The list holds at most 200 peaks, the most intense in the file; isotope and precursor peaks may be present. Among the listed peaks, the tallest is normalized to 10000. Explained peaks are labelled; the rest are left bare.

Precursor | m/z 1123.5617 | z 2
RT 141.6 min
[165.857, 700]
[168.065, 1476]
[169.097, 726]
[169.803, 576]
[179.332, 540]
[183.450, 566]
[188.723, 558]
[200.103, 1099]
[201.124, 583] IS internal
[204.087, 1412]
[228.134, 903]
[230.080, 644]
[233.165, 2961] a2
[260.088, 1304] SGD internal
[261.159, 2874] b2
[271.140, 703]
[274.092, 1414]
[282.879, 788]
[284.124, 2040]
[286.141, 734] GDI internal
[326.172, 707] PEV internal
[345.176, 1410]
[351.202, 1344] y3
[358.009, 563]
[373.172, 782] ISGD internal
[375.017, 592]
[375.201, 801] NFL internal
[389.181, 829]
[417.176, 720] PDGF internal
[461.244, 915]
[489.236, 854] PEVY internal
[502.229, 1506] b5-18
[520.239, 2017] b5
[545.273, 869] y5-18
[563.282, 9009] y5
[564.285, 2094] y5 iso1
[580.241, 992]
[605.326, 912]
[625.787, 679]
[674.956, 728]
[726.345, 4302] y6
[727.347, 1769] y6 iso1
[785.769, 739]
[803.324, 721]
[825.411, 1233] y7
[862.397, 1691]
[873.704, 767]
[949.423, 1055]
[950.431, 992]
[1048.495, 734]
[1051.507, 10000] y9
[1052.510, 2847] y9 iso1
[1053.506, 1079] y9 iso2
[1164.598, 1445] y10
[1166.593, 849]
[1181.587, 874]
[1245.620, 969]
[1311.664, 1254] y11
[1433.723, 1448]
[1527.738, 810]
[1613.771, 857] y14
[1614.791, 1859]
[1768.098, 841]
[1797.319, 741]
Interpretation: FISGDISTNFLPEVYPDGFK, 0.90
Calculated mass: 2245.0943 Da
Mass error: +6.5 ppm
Matched intensity: 59%
Bond coverage: 10 of 19
Protein match: Propionyl-CoA carboxylase alpha chain, mitochondrial (PCCA, A0A671W3Z5)
Position in protein: 490-509
Stretches of unproven order: F1-I2, S3-D5, S7-N9, P12-E13, P16-D17, G18-K20

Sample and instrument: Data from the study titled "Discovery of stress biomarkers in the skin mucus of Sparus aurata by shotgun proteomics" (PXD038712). Sampled organism(s): Sparus aurata. Sample conditions: material: skin mucus; treatment: hypoxia. Proteins were proteolysed with trypsin. The instrument used was Q Exactive.